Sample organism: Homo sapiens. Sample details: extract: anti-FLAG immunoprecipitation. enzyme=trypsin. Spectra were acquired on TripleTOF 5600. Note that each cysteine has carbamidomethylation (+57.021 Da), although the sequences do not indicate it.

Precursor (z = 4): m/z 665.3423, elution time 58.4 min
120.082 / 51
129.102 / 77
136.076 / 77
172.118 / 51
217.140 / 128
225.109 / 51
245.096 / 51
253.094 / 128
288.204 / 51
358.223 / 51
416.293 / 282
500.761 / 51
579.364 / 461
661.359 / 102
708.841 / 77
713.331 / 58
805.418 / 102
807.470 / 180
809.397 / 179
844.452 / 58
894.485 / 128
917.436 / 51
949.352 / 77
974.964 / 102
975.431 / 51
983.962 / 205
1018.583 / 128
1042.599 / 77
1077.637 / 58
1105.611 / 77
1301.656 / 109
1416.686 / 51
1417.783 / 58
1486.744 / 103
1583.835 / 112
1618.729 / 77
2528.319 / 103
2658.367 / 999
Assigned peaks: 288.204 (y2+ +IR) | 416.293 (y3+ +K) | 579.364 (y4+ +Y) | 807.470 (y6+ +DI) | 1301.656 (y10+) | 1416.686 (y11+ +D) | 708.841 (y11++) | 805.418 (y19+++) | 358.223 (b3+ +MII) | 1018.583 (b8+) | 1105.611 (b9+ +S) | 1486.744 (b12+ +HDE) | 809.397 (b13++ +M) | 983.962 (b16++ +FSD) | 917.436 (b15-H2O++) | 974.964 (b16-H2O++) | 975.431 (b16-NH3++) | 217.140 (a2+) | 2658.367 (precursor+) | 253.094 (HD internal) | 120.082 (imm F) | 136.076 (imm Y)
Match: MIIYRDLISHDEMFSDIYKIR
Match confidence: very high
Mods: none
Molecular formula: C120H188N30O34S2
Mass error: +2.1 ppm
Matched intensity: 75%
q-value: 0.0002
Species: Homo sapiens
Order not shown by the fragments: M1-I2, Y4-I8, F14-S15, I20-R21